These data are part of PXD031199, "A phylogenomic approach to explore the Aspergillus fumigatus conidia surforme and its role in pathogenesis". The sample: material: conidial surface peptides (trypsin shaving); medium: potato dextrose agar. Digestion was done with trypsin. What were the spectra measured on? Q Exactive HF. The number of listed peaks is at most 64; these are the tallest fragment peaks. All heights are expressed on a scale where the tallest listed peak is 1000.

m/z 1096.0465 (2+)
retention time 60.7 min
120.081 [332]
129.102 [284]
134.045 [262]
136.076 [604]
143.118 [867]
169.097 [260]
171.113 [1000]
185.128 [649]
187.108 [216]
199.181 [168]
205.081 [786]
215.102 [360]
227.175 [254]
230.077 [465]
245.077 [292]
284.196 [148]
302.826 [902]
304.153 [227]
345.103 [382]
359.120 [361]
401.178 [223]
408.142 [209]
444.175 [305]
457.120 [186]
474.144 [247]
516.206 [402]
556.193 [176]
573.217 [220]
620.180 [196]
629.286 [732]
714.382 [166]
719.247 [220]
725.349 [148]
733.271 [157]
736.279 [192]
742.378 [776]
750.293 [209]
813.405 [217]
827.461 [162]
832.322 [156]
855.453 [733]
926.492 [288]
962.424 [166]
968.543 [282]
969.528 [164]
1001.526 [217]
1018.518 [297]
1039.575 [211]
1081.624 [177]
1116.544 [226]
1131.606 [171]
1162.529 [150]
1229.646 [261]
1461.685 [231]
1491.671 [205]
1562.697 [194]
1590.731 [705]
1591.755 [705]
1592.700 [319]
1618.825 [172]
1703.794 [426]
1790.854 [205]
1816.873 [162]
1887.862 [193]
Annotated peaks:
134.045  y1+
136.076  immonium Y
187.108  a2+
205.081  y2+
215.102  b2+
284.196  LAV internal
304.153  y3+
345.103  DND internal
359.120  NDE internal
401.178  RDE internal
408.142  DEY internal
444.175  b4+
474.144  DNDE internal
516.206  DRDE internal
556.193  b5-NH3+
573.217  b5+
719.247  b6-NH3+
736.279  b6+
832.322  b7-NH3+
1001.526  y9+
1116.544  y10+
1229.646  y11+
1461.685  b12+
1590.731  b13+
1703.794  b14+
1816.873  b15+
Leading candidate: VDNDEYLLLDRDEILAVAD, 99%
Matched intensity: 38%
Bonds covered: 14 of 18
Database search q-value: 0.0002
Residues whose order the peaks leave open: V1-D2, N3-D4, R11-D12